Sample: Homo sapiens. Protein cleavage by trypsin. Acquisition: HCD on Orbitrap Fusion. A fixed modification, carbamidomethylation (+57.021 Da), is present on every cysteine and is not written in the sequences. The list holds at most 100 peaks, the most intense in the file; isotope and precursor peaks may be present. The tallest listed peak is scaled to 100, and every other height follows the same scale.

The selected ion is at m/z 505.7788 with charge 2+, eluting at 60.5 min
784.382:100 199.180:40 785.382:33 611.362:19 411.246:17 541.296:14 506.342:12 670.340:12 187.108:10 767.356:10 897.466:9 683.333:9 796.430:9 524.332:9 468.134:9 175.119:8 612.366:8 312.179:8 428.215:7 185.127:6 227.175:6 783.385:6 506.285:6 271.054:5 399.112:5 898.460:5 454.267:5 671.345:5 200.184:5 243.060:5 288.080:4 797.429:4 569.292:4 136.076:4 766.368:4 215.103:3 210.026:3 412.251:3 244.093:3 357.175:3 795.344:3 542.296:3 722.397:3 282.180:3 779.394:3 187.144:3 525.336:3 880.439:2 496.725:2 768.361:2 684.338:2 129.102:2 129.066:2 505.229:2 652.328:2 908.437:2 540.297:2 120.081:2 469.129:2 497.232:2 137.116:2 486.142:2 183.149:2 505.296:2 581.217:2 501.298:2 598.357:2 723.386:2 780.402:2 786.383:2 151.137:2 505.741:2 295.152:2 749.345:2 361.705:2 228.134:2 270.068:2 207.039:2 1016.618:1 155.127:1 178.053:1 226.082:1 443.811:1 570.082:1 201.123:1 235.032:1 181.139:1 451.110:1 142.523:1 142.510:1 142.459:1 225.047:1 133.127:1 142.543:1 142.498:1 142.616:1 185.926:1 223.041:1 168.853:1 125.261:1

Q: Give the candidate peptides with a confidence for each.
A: LINELNER(+10) (prob. 0.99)

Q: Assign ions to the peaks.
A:
784.38	y6
199.18	a2
785.38	y6 iso1
541.30	y4
670.34	y5
767.36	y6-NH3
897.47	y7
428.22	y3
185.13	y1
227.18	b2
671.35	y5 iso1
200.18	a2 iso1
766.37	y6-H2O
244.09	NE internal
357.18	INE internal
542.30	y4 iso1
880.44	y7-NH3
768.36	y6-NH3 iso1
652.33	y5-H2O
786.38	y6 iso2
228.13	IN internal
226.08	NE-H2O internal